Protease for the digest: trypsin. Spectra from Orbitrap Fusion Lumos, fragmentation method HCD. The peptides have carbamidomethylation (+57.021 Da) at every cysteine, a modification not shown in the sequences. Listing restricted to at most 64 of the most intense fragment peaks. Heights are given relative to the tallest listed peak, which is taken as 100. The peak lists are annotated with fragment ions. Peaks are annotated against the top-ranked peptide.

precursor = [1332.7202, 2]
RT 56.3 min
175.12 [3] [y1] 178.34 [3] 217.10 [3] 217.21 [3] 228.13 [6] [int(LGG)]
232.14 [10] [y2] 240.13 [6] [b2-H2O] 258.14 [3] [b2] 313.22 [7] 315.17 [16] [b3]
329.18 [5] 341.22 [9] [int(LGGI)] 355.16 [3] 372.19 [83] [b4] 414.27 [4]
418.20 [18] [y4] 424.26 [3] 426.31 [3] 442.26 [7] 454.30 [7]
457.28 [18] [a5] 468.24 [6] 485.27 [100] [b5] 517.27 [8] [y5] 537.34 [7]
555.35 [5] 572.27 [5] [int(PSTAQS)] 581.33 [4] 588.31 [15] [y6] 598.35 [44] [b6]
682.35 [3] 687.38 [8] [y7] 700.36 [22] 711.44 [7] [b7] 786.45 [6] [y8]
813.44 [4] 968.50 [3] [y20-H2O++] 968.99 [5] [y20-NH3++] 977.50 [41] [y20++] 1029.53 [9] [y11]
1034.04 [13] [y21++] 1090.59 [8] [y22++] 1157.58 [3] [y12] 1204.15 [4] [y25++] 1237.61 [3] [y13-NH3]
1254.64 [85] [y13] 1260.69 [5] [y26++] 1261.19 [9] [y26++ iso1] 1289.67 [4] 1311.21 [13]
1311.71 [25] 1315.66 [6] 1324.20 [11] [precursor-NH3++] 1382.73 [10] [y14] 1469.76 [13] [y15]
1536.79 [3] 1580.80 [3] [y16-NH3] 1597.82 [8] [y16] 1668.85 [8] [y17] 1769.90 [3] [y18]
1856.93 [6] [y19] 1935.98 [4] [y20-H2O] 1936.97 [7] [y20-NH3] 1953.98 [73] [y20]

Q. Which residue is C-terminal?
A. R, arginine.

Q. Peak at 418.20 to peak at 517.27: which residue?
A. The two peaks differ by 99.07; this matches valine (V), residue mass 99.07.

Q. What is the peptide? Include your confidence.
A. (carb)-TLGGILLPSTAQSKPQGGEVVAVGEGR, probability 0.90

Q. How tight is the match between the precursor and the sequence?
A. The calculated m/z equals 1332.7194; accordingly, the error equals +0.6 ppm.

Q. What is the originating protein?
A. 20 kDa chaperonin, chloroplastic (CPN20, O65282), residues 80 to 106.

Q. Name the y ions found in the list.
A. y1, y2, y4, y5, y6, y7, y8, y11, y12, y13, y14, y15, y16, y17, y18, y19, y20, y21, y22, y25 and y26.

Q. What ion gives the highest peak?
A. m/z 485.27 corresponds to b5, i.e. the first 5 residues (TLGGI), charge 1+.